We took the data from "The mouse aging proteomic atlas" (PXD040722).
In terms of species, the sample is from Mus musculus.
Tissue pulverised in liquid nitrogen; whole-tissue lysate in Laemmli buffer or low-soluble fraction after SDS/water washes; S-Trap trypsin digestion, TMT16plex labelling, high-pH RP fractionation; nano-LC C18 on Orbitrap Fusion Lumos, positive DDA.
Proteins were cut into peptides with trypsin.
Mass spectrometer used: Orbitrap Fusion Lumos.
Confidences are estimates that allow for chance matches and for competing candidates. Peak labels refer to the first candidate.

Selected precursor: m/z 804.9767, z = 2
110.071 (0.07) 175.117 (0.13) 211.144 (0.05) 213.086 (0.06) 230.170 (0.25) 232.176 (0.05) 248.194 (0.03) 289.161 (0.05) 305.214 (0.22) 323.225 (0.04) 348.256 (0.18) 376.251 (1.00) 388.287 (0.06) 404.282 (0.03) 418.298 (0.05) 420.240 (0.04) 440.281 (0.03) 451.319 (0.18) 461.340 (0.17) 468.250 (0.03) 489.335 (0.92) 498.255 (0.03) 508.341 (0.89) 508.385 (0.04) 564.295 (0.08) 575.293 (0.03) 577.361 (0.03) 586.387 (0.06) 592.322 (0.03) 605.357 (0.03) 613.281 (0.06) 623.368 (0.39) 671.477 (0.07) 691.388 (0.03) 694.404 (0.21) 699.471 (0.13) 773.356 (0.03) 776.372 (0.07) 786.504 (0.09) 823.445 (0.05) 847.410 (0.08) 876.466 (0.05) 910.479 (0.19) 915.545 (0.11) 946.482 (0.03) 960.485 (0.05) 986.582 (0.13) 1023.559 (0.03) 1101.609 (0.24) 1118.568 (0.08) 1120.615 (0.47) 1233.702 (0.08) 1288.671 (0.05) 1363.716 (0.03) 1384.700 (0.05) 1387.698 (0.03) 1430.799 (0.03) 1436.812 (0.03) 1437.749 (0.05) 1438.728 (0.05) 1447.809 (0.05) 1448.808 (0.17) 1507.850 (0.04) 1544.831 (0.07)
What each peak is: 451.319 -> y1 | 508.341 -> y2 | 623.368 -> y3 | 694.404 -> y4 | 823.445 -> y5 | 910.479 -> y6 | 1023.559 -> y7 | 1120.615 -> y8 | 1233.702 -> y9 | 376.251 -> b1 | 489.335 -> b2 | 586.387 -> b3 | 699.471 -> b4 | 786.504 -> b5 | 915.545 -> b6 | 986.582 -> b7 | 1101.609 -> b8 | 605.357 -> y3-18 | 348.256 -> a1 | 461.340 -> a2 | 671.477 -> a4 | 211.144 -> internal LP | 498.255 -> internal PLSEA | 613.281 -> internal PLSEAN(deam) | 305.214 -> tag ion
First choice: (tmtpro)-ALPLSEAN(deam)GK(tmtpro) (99%)
Elemental formula: C59[13C]14H123N13[15N]4O22; Theoretical neutral mass: 1607.9380 Da; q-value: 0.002; Residues the ladder does not order: none